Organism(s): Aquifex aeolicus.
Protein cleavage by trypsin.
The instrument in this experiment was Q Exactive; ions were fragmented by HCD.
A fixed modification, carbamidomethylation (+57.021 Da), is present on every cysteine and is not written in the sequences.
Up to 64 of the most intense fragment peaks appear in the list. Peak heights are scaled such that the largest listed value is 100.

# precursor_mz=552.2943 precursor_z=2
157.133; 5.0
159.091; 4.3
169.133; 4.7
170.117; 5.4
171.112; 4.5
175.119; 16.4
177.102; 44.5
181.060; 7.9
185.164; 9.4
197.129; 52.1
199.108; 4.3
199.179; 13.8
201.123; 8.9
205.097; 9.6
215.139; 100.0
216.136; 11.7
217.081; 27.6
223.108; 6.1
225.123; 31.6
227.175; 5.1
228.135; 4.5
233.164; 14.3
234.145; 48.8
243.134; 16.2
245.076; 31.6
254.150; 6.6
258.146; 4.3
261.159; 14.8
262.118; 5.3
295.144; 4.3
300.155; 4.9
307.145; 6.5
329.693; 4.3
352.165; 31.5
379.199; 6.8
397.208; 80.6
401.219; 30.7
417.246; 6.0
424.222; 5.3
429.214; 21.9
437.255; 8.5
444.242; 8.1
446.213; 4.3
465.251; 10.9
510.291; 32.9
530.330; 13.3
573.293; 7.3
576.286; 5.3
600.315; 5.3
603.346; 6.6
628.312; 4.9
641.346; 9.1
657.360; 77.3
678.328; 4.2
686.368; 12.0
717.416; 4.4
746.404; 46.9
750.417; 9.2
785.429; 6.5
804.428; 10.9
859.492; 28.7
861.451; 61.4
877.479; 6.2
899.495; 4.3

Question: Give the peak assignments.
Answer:
* 234.15 = y2 +SK
* 397.21 = y3 +Y
* 510.29 = y4 +I
* 657.36 = y5 +F
* 804.43 = y6 +F
* 861.45 = y7 +G
* 243.13 = b2 +EL
* 300.16 = b3 +G
* 216.14 = y2-H2O
* 379.20 = y3-H2O
* 225.12 = b2-H2O
* 429.21 = b4-H2O
* 576.29 = b5-H2O
* 215.14 = a2
* 171.11 = internal LG
* 177.10 = internal GF-CO
* 205.10 = internal GF
* 233.16 = internal FI-CO
* 261.16 = internal FI
* 295.14 = internal FF
* 352.17 = internal GFF
* 424.22 = internal FIY
* 465.25 = internal LGFF

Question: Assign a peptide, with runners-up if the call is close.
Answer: ELGFFIYSK (0.99)

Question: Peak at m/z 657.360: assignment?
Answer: For m/z 657.360, the assignment is y5: the last 5 residues (FIYSK), charge 1+.

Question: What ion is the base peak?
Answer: That peak, m/z 215.139, is a2: the first 2 residues (EL), charge 1+, minus CO.

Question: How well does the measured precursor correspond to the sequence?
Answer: m/z calculated: 552.2922. Resulting error: +3.8 ppm.